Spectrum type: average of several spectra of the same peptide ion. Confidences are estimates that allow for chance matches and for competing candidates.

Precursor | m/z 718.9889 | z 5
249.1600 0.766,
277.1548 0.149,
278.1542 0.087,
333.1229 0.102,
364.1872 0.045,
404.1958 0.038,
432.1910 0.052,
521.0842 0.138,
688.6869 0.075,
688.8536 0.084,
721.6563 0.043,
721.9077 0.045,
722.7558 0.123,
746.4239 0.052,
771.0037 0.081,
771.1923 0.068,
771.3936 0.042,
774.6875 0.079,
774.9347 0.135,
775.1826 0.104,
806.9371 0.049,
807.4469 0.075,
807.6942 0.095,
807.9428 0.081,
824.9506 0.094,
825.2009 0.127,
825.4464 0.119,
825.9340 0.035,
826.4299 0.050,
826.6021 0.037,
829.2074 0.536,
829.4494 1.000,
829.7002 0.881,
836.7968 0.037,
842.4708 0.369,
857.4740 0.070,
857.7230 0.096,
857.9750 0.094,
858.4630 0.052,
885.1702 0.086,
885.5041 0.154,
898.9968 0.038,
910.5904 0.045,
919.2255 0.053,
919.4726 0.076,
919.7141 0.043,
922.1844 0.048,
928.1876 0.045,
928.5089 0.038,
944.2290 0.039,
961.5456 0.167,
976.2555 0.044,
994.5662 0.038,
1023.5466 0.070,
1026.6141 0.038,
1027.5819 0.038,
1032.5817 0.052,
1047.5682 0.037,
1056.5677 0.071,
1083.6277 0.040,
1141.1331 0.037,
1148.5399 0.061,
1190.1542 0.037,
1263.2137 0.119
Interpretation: YISMN(deam)VTQKPFDNPKVREALNYAINRPALVK - 85%; YISMNVTQ(deam)KPFDNPKVREALNYAINRPALVK - 5%
Localization is not certain.
PTMs: deamidation on N5
Chemical formula: C162H260N44O46S
Intensity explained: 28%
Cleavages seen: 10 of 30
Stretches of unproven order: Y1-I2, M4-N5, T7-Q8, P10-F11, P14-A23, I24-K31
Interpreted peaks, assuming the first:
249.1600 0.766 a2+,
277.1548 0.149 b2+,
278.1542 0.087 unassigned,
333.1229 0.102 unassigned,
364.1872 0.045 b3+,
404.1958 0.038 unassigned,
432.1910 0.052 unassigned,
521.0842 0.138 unassigned,
688.6869 0.075 unassigned,
688.8536 0.084 unassigned,
721.6563 0.043 unassigned,
721.9077 0.045 unassigned,
722.7558 0.123 y19+++,
746.4239 0.052 unassigned,
771.0037 0.081 unassigned,
771.1923 0.068 unassigned,
771.3936 0.042 unassigned,
774.6875 0.079 unassigned,
774.9347 0.135 unassigned,
775.1826 0.104 unassigned,
806.9371 0.049 unassigned,
807.4469 0.075 unassigned,
807.6942 0.095 unassigned,
807.9428 0.081 unassigned,
824.9506 0.094 unassigned,
825.2009 0.127 unassigned,
825.4464 0.119 unassigned,
825.9340 0.035 unassigned,
826.4299 0.050 unassigned,
826.6021 0.037 unassigned,
829.2074 0.536 unassigned,
829.4494 1.000 unassigned,
829.7002 0.881 unassigned,
836.7968 0.037 unassigned,
842.4708 0.369 y22+++,
857.4740 0.070 unassigned,
857.7230 0.096 unassigned,
857.9750 0.094 unassigned,
858.4630 0.052 unassigned,
885.1702 0.086 y23+++,
885.5041 0.154 y23+++ M+1,
898.9968 0.038 unassigned,
910.5904 0.045 y8+,
919.2255 0.053 unassigned,
919.4726 0.076 unassigned,
919.7141 0.043 unassigned,
922.1844 0.048 unassigned,
928.1876 0.045 unassigned,
928.5089 0.038 unassigned,
944.2290 0.039 unassigned,
961.5456 0.167 y25+++,
976.2555 0.044 unassigned,
994.5662 0.038 y26+++,
1023.5466 0.070 unassigned,
1026.6141 0.038 y18++,
1027.5819 0.038 unassigned,
1032.5817 0.052 unassigned,
1047.5682 0.037 unassigned,
1056.5677 0.071 unassigned,
1083.6277 0.040 y19++,
1141.1331 0.037 y20++,
1148.5399 0.061 unassigned,
1190.1542 0.037 unassigned,
1263.2137 0.119 y22++

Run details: Sample from Escherichia coli. Fragmentation by HCD.